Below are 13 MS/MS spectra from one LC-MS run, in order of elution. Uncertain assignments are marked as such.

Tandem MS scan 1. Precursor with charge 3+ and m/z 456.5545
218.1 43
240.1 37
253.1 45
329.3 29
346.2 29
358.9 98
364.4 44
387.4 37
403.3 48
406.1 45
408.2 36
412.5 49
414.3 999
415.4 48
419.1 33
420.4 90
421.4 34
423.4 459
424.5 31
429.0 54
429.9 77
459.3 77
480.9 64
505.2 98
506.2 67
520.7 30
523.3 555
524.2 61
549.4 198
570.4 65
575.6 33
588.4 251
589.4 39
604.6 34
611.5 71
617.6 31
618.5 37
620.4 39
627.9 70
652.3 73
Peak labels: 218.1 y2 | 346.2 y3 | 459.3 y4 | 588.4 y5 | 358.9 y6++ | 423.4 y7++ | 480.9 y8++ | 549.4 y9++ | 408.2 b3 | 523.3 b4 | 652.3 b5 | 414.3 y7-H2O++ | 505.2 b4-H2O | 524.2 b4 isotope | 589.4 y5 isotope
Best match: [Formyl]-NQHDEKELQAK
Chance of being right: 90%
Other contenders: n/a
Modified residues: formylation on the N-terminus
Mass error: -4.4 ppm
Cleavages seen: 8 of 10
Measured neutral mass: 1366.642 Da

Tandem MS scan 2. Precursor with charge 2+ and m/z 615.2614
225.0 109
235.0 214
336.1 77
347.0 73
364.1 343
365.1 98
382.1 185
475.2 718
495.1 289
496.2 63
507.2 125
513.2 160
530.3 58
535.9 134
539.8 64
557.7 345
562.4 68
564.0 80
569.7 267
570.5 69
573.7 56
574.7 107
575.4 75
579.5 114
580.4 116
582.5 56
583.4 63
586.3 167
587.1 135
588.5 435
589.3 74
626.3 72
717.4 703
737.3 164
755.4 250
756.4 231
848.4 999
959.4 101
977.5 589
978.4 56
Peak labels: 475.2 y4 | 717.4 y6 | 848.4 y7 | 977.5 y8 | 557.7 y9++ | 382.1 b3 | 513.2 b4 | 626.3 b5 | 755.4 b6 | 586.3 y5-H2O | 959.4 y8-H2O | 235.0 b2-H2O | 364.1 b3-H2O | 495.1 b4-H2O | 737.3 b6-H2O | 225.0 a2 | 978.4 y8 isotope
Best match: N[Deamidated]HEMLEGNER
Chance of being right: 99%
Other contenders: n/a
Modified residues: deamidation on N1
Mass error: -4.9 ppm
Cleavages seen: 6 of 9
Measured neutral mass: 1228.508 Da

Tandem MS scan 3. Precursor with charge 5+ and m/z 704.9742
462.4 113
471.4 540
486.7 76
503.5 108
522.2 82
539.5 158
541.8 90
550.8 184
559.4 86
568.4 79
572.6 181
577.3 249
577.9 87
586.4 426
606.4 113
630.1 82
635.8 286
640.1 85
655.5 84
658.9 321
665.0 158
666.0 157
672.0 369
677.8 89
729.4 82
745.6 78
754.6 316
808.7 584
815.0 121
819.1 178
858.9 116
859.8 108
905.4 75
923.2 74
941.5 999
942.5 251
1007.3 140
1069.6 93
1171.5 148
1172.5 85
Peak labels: none
Best match: no confident match
Measured neutral mass: 3519.835 Da

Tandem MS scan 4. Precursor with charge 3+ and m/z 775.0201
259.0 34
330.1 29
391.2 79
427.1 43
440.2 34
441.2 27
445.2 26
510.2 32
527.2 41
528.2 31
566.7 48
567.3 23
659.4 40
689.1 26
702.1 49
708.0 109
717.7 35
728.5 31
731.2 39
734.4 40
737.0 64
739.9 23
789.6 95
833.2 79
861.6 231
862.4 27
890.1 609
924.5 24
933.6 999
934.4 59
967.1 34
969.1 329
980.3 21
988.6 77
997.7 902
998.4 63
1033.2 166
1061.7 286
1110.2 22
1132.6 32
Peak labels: 391.2 y3 | 1132.6 y10 | 789.6 y15++ | 833.2 y16++ | 861.6 y17++ | 890.1 y18++ | 933.6 y19++ | 969.1 y20++ | 997.7 y21++ | 1033.2 y22++ | 1061.7 y23++ | 708.0 y23+++ | 259.0 b3 | 330.1 b4 | 967.1 b22++ | 440.2 b6-H2O | 527.2 b7-H2O
Best match: NSGAGASGGSGSGEN[Deamidated]GRVVSQDFPK
Chance of being right: 95%
Other contenders: n/a
Modified residues: deamidation on N15
Mass error: -3.8 ppm
Cleavages seen: 11 of 24
Measured neutral mass: 2322.038 Da

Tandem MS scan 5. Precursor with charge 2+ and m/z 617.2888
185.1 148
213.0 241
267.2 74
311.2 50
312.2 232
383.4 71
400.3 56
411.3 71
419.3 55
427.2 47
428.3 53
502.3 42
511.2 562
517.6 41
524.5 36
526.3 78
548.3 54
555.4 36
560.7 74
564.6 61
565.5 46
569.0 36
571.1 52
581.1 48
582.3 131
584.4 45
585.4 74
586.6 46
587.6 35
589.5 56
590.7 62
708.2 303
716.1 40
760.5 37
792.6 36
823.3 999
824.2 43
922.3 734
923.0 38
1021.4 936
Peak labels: 419.3 y3 | 548.3 y4 | 708.2 y5 | 823.3 y6 | 922.3 y7 | 1021.4 y8 | 511.2 y8++ | 560.7 y9++ | 213.0 b2 | 312.2 b3 | 411.3 b4 | 526.3 b5 | 185.1 a2 | 383.4 a4 | 824.2 y6 isotope
Best match: LVVVDC[Carbamidomethyl]ES[Formyl]ER
Chance of being right: 85%
Other contenders: n/a
Modified residues: carbamidomethylation on C6 and formylation on S8
Mass error: -6.2 ppm
Cleavages seen: 7 of 9
Measured neutral mass: 1232.563 Da

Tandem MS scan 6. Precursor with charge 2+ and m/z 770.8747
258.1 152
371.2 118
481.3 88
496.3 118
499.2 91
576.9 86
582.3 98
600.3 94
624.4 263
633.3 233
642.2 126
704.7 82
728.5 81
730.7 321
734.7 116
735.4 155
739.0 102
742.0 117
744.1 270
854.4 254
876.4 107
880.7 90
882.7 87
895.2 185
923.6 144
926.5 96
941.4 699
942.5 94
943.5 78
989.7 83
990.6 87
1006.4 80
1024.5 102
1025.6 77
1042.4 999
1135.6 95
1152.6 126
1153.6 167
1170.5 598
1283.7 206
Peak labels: 496.3 y4 | 624.4 y5 | 854.4 y7 | 941.4 y8 | 1042.4 y9 | 1170.5 y10 | 1283.7 y11 | 642.2 y11++ | 258.1 b3 | 371.2 b4 | 499.2 b5 | 600.3 b6 | 1024.5 y9-H2O | 1152.6 y10-H2O | 1153.6 y10-NH3 | 576.9 y10-H2O++ | 481.3 b5-H2O | 582.3 b6-H2O | 942.5 y8 isotope | 1025.6 y9-H2O isotope
Best match: TGVIQTSTEQS[Formyl]FSK
Chance of being right: 45%
Other contenders: TGVIQTSTEQSFS[Formyl]K, 45%
Too few site-determining ions to place the modification firmly.
Measured neutral mass: 1539.735 Da

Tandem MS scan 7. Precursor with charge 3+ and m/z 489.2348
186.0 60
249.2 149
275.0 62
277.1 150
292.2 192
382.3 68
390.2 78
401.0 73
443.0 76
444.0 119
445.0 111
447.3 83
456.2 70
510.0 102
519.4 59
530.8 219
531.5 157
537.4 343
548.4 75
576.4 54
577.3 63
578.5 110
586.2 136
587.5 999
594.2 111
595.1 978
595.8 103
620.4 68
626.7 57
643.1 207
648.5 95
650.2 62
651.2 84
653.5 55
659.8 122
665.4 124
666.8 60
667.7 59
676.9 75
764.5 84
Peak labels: 390.2 y3 | 537.4 y4 | 665.4 y5 | 764.5 y6 | 595.1 y11++ | 659.8 y12++ | 277.1 b2 | 447.3 b4 | 548.4 b5 | 519.4 y4-H2O | 648.5 y5-NH3 | 249.2 a2
Best match: FEGLTGN[Ammonia-loss]VQFNEK
Chance of being right: 70%
Other contenders: n/a
Measured neutral mass: 1464.683 Da

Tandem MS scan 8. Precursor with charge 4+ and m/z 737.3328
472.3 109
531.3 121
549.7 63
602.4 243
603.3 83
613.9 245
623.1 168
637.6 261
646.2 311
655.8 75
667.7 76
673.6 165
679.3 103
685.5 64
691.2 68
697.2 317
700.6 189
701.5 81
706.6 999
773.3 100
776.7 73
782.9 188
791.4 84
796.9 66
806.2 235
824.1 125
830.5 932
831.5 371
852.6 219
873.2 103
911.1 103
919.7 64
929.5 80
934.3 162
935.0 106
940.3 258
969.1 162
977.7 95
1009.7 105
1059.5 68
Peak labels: 531.3 y5 | 602.4 y6 | 830.5 y8 | 929.5 y9 | 796.9 y14++ | 940.3 y24+++ | 824.1 b13++ | 549.7 b13+++ | 852.6 b14++ | 1009.7 b16++ | 673.6 b16+++ | 806.2 b20+++ | 706.6 b17+++ or y13-H2O++ | 603.3 y6 isotope | 831.5 y8 isotope
Best match: KNHEM[Oxidation]LEGNERYEGYC[Trioxidation]VDLAAEIAK
Chance of being right: 35%
Other contenders: n/a
Measured neutral mass: 2945.302 Da

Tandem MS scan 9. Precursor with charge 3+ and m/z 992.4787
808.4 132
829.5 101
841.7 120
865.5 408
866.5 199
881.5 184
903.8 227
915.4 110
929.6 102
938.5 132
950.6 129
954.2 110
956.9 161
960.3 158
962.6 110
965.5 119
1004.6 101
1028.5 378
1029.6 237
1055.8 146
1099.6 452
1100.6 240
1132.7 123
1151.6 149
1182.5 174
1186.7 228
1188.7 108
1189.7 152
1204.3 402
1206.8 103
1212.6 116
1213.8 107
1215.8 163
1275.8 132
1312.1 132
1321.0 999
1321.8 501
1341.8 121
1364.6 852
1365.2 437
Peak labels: 808.4 y8 | 865.5 y9 | 1028.5 y10 | 1099.6 y11 | 1212.6 y12 | 1341.8 y13 | 1215.8 y23++ | 1321.0 y25++ | 1364.6 y26++ | 1188.7 b11 | 1275.8 b12 | 881.5 b16++ | 866.5 y9 isotope | 1029.6 y10 isotope | 1100.6 y11 isotope | 1213.8 y12 isotope
Best match: M[Oxidation]VSPIESAEDLSKQTEIAYGTLDSGSTK selected as M+2
Chance of being right: 65%
Other contenders: M[Oxidation]VSPIESAEDLSKQ[Deamidated]TEIAYGTLDSGSTK selected as M+1, 20%
The extra dalton could be deamidation or an isotope peak.
Measured neutral mass: 2974.414 Da (M+2 peak)

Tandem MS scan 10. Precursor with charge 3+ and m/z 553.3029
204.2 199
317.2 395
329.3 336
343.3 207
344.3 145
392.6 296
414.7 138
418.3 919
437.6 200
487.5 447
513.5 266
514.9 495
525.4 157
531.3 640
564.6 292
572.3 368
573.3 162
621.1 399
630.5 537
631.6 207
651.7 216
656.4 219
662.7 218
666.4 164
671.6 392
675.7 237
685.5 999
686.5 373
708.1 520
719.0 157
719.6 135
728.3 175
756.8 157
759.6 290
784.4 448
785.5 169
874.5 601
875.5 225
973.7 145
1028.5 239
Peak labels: 204.2 y2 | 317.2 y3 | 418.3 y4 | 531.3 y5 | 630.5 y6 | 759.6 y7 | 874.5 y8 | 437.6 y8++ | 973.7 y9 | 487.5 y9++ | 708.1 y13++ | 572.3 b5 | 685.5 b6 | 784.4 b7 | 392.6 b7++ | 1028.5 b9 | 514.9 b9++ | 564.6 b10++ | 621.1 b11++ | 671.6 b12++ | 728.3 b13++ | 756.8 b14++ | 719.0 b13-H2O++ | 343.3 b3 or b6++ | 573.3 b5 isotope | 631.6 y6 isotope | 686.5 b6 isotope | 785.5 b7 isotope | 875.5 y8 isotope
Best match: DKVNDIVDQ[Deamidated]VITIGK
Chance of being right: 98%
Other contenders: n/a
Modified residues: deamidation on Q9
Mass error: -3.9 ppm
Cleavages seen: 11 of 14
Measured neutral mass: 1656.887 Da

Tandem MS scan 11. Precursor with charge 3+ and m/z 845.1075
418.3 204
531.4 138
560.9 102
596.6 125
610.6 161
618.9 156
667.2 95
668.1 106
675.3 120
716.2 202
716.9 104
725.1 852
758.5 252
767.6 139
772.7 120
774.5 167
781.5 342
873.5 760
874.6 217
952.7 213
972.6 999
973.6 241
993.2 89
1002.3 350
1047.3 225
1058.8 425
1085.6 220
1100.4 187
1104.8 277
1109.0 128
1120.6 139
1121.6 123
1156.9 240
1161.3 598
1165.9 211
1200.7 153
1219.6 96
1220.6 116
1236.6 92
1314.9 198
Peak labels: 418.3 y4 | 531.4 y5 | 758.5 y7 | 873.5 y8 | 972.6 y9 | 1085.6 y10 | 1200.7 y11 | 1314.9 y12 | 1047.3 y18++ | 1104.8 y19++ | 1161.3 y20++ | 774.5 y20+++ | 1120.6 b9 | 560.9 b9++ | 1219.6 b10 | 610.6 b10++ | 725.1 b12++ | 781.5 b13++ | 952.7 b16++ | 1002.3 b17++ | 1058.8 b18++ | 1109.0 b19++ | 1165.9 b20++ | 993.2 b17-H2O++ | 874.6 y8 isotope | 973.6 y9 isotope | 1121.6 b9 isotope
Best match: VILDC[Trioxidation]ERDKVNDIVDQVITIGK
Chance of being right: 80%
Other contenders: n/a
Measured neutral mass: 2532.301 Da

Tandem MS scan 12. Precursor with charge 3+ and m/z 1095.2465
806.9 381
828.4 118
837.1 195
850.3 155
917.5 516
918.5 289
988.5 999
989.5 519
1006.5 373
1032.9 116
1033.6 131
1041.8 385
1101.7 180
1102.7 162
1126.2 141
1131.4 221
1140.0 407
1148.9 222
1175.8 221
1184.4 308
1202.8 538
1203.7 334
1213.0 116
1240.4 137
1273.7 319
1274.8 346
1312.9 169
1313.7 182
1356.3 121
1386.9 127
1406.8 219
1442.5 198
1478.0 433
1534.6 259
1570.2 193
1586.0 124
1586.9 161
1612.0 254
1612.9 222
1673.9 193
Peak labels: 917.5 y9 | 988.5 y10 | 1101.7 y11 | 1202.8 y12 | 1273.7 y13 | 1386.9 y14 | 1612.0 y16 | 806.9 y16++ | 850.3 y17++ | 1213.0 y24++ | 837.1 b16++ | 1006.5 b19++ | 1041.8 b20++ | 1148.9 b22++ | 1184.4 b23++ | 1175.8 y23-H2O++ or b23-NH3++ | 918.5 y9 isotope | 989.5 y10 isotope | 1203.7 y12 isotope | 1612.9 y16 isotope
Best match: RLSNVSS[Formyl]SGSINLLESPQLATLAEDVTAALAK
Chance of being right: 5%
Other contenders: RLSNVS[Formyl]SSGSINLLESPQLATLAEDVTAALAK, 5%; RLSNVSSS[Formyl]GSINLLESPQLATLAEDVTAALAK, 5%; RLS[Formyl]NVSSSGSINLLESPQLATLAEDVTAALAK, 5%
Too few site-determining ions to place the modification firmly.
Measured neutral mass: 3282.718 Da

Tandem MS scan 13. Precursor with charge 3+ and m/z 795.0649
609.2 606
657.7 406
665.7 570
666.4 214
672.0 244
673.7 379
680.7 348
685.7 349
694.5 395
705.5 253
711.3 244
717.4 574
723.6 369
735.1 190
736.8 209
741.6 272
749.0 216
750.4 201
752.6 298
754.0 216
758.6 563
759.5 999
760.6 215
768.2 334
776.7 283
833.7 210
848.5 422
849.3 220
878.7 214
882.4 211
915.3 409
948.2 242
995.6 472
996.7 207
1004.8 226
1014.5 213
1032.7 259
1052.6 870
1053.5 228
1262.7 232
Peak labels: 717.4 y6 | 848.5 y7 | 995.6 y8 | 1052.6 y9 | 1032.7 b9 | 609.2 b11++ | 694.5 b13++ | 768.2 b14++ | 833.7 b15++ | 1014.5 b9-H2O | 849.3 y7 isotope | 996.7 y8 isotope | 1053.5 y9 isotope
Best match: N[Deamidated]GIGYHYILANLGFMDIDLNK selected as M+1
Chance of being right: 70%
Other contenders: n/a
Measured neutral mass: 2382.173 Da (M+1 peak)

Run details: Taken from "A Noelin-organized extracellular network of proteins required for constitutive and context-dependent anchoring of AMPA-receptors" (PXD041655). The study covers Mus musculus and Rattus norvegicus. Experimental condition: method: Orbitrap Elite, nanoLC-MS/MS, CID top-10, positive; genotype: wild type; treatment: affinity purification with anti-GluA1-4 antibody mix. Digestion protease: trypsin. The fragments were produced by CID. Fragment tolerance: 0.5 m/z.